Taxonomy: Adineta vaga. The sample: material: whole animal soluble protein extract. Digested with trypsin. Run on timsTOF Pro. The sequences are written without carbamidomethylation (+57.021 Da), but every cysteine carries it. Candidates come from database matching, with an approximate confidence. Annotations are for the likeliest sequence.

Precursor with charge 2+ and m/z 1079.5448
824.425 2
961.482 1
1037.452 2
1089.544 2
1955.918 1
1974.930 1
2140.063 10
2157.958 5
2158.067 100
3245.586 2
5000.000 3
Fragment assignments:
2158.067	precursor
824.425	y7
1089.544	y10
961.482	y8
Peptide call: ELELEVENLGAHLNAYTSR (possible)